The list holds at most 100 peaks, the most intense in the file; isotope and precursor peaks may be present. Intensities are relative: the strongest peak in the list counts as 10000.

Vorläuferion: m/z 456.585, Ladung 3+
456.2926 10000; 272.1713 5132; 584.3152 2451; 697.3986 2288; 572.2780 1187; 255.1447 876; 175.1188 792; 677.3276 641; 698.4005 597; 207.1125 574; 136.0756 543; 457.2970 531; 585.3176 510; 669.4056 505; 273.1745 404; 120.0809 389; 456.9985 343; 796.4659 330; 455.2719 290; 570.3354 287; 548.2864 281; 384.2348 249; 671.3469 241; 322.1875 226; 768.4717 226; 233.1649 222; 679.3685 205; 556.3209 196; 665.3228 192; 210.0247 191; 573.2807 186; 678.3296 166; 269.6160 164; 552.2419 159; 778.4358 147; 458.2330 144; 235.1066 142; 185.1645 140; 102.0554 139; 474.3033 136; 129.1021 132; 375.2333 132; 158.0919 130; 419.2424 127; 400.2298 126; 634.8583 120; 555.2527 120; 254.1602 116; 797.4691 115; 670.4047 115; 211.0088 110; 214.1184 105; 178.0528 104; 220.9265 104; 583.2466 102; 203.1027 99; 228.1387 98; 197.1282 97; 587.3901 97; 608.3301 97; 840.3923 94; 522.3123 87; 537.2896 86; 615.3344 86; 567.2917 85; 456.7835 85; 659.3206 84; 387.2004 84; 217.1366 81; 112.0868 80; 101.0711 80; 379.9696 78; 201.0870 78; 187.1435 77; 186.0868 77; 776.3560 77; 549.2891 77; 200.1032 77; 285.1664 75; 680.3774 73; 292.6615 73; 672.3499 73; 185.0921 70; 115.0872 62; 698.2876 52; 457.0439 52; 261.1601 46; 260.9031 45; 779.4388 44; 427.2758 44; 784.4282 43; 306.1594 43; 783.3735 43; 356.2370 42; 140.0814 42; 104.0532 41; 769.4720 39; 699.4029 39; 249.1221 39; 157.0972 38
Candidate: RQVAELVNADPR [confident]
Modifications: none
Molecular formula: C57H98N20O19
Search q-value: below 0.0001
Protein's organism: Pseudomonas aeruginosa
Neutral mass: 1366.733 Da
Residues the ladder does not order: R1-Q2
Fragment annotation: 175.1188 (y1 +R) | 272.1713 (y2 +P) | 387.2004 (y3 +D) | 458.2330 (y4 +A) | 572.2780 (y5 +N) | 671.3469 (y6 +V) | 784.4282 (y7 +L) | 285.1664 (b2 +RQ) | 384.2348 (b3 +V) | 228.1387 (b4^2 +A) | 584.3152 (b5 +E) | 292.6615 (b5^2) | 697.3986 (b6 +L) | 796.4659 (b7 +V) | 158.0919 (y1-NH3) | 254.1602 (y2-H2O) | 255.1447 (y2-NH3) | 555.2527 (y5-NH3) | 567.2917 (b5-NH3) | 356.2370 (a3) | 556.3209 (a5) | 669.4056 (a6) | 768.4717 (a7) | 186.0868 (internal NA) | 201.0870 (internal AE) | 214.1184 (internal VN) | 101.0711 (Imm-Q) | 102.0554 (Imm-E) | 112.0868 (Imm-R-NH3) | 273.1745 (y2 isotope) | 573.2807 (y5 isotope) | 585.3176 (b5 isotope) | 670.4047 (a6 isotope) | 672.3499 (y6 isotope) | 698.4005 (b6 isotope) | 699.4029 (b6 2nd isotope) | 769.4720 (a7 isotope) | 797.4691 (b7 isotope)

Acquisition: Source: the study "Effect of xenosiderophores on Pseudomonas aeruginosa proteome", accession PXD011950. The sample derives from Pseudomonas aeruginosa PAO1. Cells lysed by sonication; protein precipitated with ammonium acetate in methanol, reduced, alkylated and digested with trypsin; nanoLC-MS/MS on an EASY-nLC 1000 with a Q Exactive Plus, label-free shotgun proteomics. Cleavage enzyme: trypsin.